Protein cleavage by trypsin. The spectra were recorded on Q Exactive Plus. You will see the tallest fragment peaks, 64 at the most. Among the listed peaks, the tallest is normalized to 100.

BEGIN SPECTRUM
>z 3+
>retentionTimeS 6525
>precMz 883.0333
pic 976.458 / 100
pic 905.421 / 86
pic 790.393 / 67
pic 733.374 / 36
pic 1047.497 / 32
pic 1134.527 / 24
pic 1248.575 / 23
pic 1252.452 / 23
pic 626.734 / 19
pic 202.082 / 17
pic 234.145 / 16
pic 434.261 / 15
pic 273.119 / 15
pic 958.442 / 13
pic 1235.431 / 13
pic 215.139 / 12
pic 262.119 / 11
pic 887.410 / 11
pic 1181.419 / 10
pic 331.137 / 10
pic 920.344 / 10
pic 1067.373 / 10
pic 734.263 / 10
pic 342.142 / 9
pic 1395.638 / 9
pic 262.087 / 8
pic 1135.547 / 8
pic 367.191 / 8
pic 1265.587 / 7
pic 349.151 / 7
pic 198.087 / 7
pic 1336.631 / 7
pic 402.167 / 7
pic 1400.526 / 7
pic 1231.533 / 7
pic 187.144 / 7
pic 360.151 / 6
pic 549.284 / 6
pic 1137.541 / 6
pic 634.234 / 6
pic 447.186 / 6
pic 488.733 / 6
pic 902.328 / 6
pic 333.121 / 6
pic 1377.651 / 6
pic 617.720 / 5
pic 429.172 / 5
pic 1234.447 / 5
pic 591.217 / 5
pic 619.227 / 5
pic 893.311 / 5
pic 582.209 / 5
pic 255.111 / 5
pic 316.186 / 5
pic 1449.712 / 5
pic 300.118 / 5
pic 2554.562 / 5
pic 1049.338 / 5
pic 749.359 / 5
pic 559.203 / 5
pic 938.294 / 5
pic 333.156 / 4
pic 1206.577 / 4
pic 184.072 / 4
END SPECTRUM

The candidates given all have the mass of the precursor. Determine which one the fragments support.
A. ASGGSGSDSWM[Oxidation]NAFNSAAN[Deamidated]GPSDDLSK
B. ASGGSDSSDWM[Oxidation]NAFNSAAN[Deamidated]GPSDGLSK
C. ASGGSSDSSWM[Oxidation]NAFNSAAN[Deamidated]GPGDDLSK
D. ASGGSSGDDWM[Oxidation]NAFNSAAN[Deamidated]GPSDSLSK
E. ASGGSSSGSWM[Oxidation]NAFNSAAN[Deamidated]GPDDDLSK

D - ASGGSSGDDWM[Oxidation]NAFNSAAN[Deamidated]GPSDSLSK. Tally of matched b and y ions: 4 for A, 3 for B, 4 for C, 22 for D and 4 for E.

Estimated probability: 0.98
Explained peaks: 184.072 NS-H2O internal; 198.087 b3-H2O+; 202.082 NS internal; 234.145 y2+; 255.111 b4-H2O+; 262.087 M[Oxidation]N internal; 262.119 FN internal; 273.119 b4+; 300.118 PSD internal; 331.137 FNS-H2O internal; 333.121 M[Oxidation]NA internal; 333.156 NAF internal; 342.142 b5-H2O+; 349.151 FNS internal; 360.151 b5+; 367.191 y7++; 429.172 b6-H2O+; 434.261 y4+; 447.186 b6+; 488.733 y10++; 549.284 y5+; 619.227 b8+; 733.374 y7+; 734.263 b9+; 790.393 y8+; 887.410 y9-H2O+; 902.328 b10-H2O+; 905.421 y9+; 920.344 b10+; 958.442 y10-H2O+; 976.458 y10+; 1047.497 y11+; 1067.373 b11+; 1134.527 y12+; 1181.419 b12+; 1231.533 y13-NH3+; 1234.447 b13-H2O+; 1235.431 b13-NH3+; 1248.575 y13+; 1252.452 b13+; 1395.638 y14+